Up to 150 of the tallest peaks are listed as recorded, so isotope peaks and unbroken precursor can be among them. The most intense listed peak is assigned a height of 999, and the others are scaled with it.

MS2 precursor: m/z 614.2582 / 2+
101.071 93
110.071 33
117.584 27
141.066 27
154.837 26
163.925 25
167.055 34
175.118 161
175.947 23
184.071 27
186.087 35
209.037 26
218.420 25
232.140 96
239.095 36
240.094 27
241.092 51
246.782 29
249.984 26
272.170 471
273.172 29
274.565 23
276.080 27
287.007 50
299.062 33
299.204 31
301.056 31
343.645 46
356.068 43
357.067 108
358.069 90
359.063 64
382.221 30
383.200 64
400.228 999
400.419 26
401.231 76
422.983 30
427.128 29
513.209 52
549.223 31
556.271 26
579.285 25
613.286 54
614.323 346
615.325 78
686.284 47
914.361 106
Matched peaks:
175.118,y1 +R
232.140,y2 +G
549.223,y5 +SDD
686.284,y6 +H
343.645,y6^2
186.087,b2 +AN
513.209,y9-NH3^2
101.071,Imm-Q
110.071,Imm-H
Candidate: ANQPMHSDDGR
ID confidence: 0.99
Runners-up: none in contention
Mods: none
Chemical formula: C47H74N18O19S
Precursor error: -6.5 ppm
Order not fixed by the main ion series: A1-N2, Q3-M5, S7-D9

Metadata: Biological source: Nitrospira moscoviensis. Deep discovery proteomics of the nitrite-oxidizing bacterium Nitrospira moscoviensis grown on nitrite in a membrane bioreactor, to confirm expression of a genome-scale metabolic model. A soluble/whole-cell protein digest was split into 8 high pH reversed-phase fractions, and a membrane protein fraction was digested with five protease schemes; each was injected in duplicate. The sample: run type: fraction series; strain: M-1; genome: NZ_CP011801.1; material: cells; medium: NOB mineral salts medium with nitrite; setting: membrane bioreactor, steady state; extract: soluble protein fraction, high pH reversed-phase fractionated; fraction: high pH fraction 8. Digestion enzyme: trypsin. Instrument = Q Exactive.